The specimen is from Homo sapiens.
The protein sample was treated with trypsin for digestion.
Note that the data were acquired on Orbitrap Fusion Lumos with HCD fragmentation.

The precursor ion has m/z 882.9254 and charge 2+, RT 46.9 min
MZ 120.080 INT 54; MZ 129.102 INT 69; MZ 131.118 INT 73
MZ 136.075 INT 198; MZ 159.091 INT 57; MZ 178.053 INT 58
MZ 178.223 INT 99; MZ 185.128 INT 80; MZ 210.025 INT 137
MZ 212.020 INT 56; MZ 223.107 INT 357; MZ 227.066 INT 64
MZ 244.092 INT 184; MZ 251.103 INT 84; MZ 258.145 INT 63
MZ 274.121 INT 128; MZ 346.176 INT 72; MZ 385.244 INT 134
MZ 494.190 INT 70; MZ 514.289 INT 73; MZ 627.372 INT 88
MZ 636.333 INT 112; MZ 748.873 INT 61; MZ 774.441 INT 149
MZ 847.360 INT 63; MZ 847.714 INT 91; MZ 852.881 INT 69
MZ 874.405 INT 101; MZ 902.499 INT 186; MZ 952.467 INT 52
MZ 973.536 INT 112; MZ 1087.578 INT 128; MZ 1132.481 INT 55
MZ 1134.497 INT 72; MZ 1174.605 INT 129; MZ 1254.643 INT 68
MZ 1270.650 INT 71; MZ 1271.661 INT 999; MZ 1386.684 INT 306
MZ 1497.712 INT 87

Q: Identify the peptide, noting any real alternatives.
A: SYQDPSNAQFLESIR(+10) - 0.99

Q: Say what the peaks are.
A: 120.080 imm. F | 136.075 imm. Y | 185.128 y1 | 223.107 a2 | 244.092 internal-QD | 251.103 b2 | 385.244 y3 | 494.190 b4 | 514.289 y4 | 627.372 y5 | 636.333 y11 2+ | 748.873 y13-H2O 2+ | 774.441 y6 | 874.405 parent-NH3 2+ | 902.499 y7 | 973.536 y8 | 1087.578 y9 | 1174.605 y10 | 1254.643 y11-NH3 | 1271.661 y11 | 1386.684 y12 | 1497.712 y13-NH3

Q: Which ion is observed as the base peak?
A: The ion y11 accounts for m/z 1271.661: the last 11 residues (PSNAQFLESIR), charge 1+.

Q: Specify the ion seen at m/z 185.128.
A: The peak at m/z 185.128 is the ion y1, which here means the last residue (R), charge 1+.

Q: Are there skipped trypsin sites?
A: Zero.

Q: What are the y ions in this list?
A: y1, y3, y4, y5, y6, y7, y8, y9, y10, y11 and y12.